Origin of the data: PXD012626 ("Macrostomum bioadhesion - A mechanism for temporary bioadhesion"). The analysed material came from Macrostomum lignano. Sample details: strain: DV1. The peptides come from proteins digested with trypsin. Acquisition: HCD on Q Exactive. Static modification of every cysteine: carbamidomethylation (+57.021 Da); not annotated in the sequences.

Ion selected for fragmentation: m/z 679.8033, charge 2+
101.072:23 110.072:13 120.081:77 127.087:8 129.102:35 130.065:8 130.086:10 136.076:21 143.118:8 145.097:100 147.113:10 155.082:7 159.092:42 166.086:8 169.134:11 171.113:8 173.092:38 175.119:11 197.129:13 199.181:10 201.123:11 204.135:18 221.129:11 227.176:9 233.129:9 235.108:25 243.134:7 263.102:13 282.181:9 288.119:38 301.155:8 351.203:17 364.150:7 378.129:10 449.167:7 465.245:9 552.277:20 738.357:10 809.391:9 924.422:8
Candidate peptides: {"TADFDAWSNFGK": "firm"}
Modified residues: none
Calculated monoisotopic mass: 1357.5939 Da
Precursor mass error: -1.3 ppm
Matched intensity: 70%
Backbone bonds with an ion: 10 of 11
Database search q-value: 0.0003
Observed mass: 1357.592 Da
Stretches of unproven order: T1-A2
Interpreted peaks: 147.113 -> y1, 204.135 -> y2, 351.203 -> y3, 465.245 -> y4, 552.277 -> y5, 738.357 -> y6, 809.391 -> y7, 924.422 -> y8, 173.092 -> b2, 288.119 -> b3, 129.102 -> y1-H2O, 130.086 -> y1-NH3, 155.082 -> b2-H2O, 145.097 -> a2, 235.108 -> internal DF-CO, 263.102 -> internal DF, 378.129 -> internal DFD, 449.167 -> internal ADFD, 120.081 -> imm. F, 159.092 -> imm. W